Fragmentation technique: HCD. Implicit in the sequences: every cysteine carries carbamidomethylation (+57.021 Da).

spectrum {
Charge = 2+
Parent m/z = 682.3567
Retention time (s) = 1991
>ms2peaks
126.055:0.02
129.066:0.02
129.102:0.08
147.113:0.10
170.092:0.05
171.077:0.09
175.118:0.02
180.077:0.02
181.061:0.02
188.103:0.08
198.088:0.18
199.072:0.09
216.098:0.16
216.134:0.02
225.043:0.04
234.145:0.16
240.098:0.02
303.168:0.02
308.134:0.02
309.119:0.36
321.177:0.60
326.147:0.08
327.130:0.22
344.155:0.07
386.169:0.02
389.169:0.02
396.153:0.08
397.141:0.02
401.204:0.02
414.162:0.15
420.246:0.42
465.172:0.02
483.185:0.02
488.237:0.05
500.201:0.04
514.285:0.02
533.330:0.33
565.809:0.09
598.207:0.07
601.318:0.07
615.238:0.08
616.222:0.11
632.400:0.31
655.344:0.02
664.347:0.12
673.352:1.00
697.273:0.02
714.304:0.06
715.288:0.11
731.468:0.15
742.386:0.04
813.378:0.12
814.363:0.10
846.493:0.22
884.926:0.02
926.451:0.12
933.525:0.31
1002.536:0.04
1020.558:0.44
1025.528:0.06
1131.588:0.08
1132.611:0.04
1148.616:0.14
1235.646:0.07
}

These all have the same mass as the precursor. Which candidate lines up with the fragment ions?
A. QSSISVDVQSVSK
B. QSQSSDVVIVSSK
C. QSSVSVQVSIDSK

B fits best.

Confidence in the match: almost certain
Explained peaks: y(1) at 147.113; y(2) at 234.145; y(3) at 321.177; y(4) at 420.246; y(5) at 533.330; y(6) at 632.400; y(7) at 731.468; y(8) at 846.493; y(9) at 933.525; y(10) at 1020.558; y(11) at 1148.616; y(12) at 1235.646; b(2) at 216.098; b(3) at 344.155; y(1)-H2O at 129.102; y(2)-H2O at 216.134; y(3)-H2O at 303.168; y(11)-NH3 at 1131.588; y(11)-H2O²⁺ at 565.809; b(2)-H2O at 198.088; b(2)-NH3 at 199.072; b(3)-H2O at 326.147; b(3)-NH3 at 327.130; b(4)-NH3 at 414.162; b(6)-H2O at 615.238; b(6)-NH3 at 616.222; b(7)-H2O at 714.304; b(7)-NH3 at 715.288; b(8)-H2O at 813.378; b(8)-NH3 at 814.363; b(9)-H2O at 926.451; b(10)-H2O at 1025.528; a(2) at 188.103; precursor-H2O²⁺ at 673.352; internal SSDV at 389.169; internal SDVV at 401.204